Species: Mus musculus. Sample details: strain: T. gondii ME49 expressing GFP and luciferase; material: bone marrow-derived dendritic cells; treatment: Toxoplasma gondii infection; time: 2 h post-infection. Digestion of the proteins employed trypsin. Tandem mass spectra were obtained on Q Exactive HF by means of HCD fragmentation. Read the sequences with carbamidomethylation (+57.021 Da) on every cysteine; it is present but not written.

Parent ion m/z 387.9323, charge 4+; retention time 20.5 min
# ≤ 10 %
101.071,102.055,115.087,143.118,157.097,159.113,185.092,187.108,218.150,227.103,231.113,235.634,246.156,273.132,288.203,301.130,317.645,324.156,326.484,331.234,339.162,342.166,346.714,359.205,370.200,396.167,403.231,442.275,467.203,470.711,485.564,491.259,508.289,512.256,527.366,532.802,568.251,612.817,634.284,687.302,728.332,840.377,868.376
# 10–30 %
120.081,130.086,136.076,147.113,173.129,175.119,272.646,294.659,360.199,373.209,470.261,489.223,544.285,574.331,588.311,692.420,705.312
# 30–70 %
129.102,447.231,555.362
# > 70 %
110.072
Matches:
  [Gln->pyro-Glu]-QFHATHYHPSNAR	99%
Mods: cyclisation to pyroglutamate on the N-terminus; Monoisotopic mass: 1547.7018 Da; Error: -1.1 ppm; Bonds covered: 10 of 12; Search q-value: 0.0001; Protein match: Presequence protease, mitochondrial (Pitrm1, Q8K411); Position in protein: 252-264; Species: Mus musculus; Neutral mass: 1547.700 Da; Residues the ladder does not order: Q1-H3
Assignments: y1+ +R (175.119), y2+ +A (246.156), y3+ +N (360.199), y4+ +S (447.231), y5+ +P (544.285), y5++ (272.646), b3+ +[Gln->pyro-Glu]-QFH (396.167), b4+ +A (467.203), b5+ +T (568.251), b6+ +H (705.312), b7+ +Y (868.376), b6-H2O+ (687.302), a2+ (231.113), a7+ (840.377), PS-CO internal (157.097), PS internal (185.092), HY internal (301.130), immonium Q (101.071), immonium H (110.072), immonium F (120.081), immonium Y (136.076)